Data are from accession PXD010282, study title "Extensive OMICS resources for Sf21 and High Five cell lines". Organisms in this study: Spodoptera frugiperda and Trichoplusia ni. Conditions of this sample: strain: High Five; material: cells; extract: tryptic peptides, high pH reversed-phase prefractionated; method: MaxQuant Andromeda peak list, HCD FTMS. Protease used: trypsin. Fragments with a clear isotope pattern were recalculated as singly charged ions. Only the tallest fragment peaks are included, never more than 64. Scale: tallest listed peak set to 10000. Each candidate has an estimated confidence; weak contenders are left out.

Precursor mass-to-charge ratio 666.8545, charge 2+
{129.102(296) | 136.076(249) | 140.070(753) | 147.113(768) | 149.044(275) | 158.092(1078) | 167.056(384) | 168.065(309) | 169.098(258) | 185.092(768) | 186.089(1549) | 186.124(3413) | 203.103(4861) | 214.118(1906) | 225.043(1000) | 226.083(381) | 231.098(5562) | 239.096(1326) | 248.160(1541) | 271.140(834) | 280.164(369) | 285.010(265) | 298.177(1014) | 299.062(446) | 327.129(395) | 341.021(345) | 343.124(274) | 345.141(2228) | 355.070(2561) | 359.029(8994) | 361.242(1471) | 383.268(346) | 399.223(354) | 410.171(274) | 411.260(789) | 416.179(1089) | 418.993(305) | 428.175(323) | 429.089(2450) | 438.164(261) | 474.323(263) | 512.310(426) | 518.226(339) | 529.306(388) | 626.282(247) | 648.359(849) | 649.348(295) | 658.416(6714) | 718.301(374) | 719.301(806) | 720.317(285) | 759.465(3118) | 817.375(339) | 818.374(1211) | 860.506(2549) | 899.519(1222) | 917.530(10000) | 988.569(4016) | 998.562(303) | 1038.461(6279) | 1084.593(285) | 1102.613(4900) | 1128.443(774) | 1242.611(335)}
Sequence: TENAGTTPSIITK
Match confidence: 99%
Formula: C56H97N15O22
Precursor error: +0.9 ppm
Bond coverage: 10 of 12
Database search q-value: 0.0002
Source protein: Uncharacterized protein LOC113492127 isoform X1 (LOC113492127, A0A7E5VAF0)
Location: 2020-2032
Neutral mass: 1331.694 Da
Annotated peaks:
y9: 917.530
y6: 658.416
b2: 231.098
y11: 1102.613
a2: 203.103
y10: 988.569
y7: 759.465
y8: 860.506
b3: 345.141
NA internal: 186.089
y2: 248.160
y3: 361.242
y9-18: 899.519
b4: 416.179
NA-28 internal: 158.092
PSI internal: 298.177
PSII internal: 411.260
PS internal: 185.092
y1: 147.113
PSIIT internal: 512.310
b3-18: 327.129
PSI-18 internal: 280.164
TPSI internal: 399.223
y1-18: 129.102
y11-18: 1084.593
y4: 474.323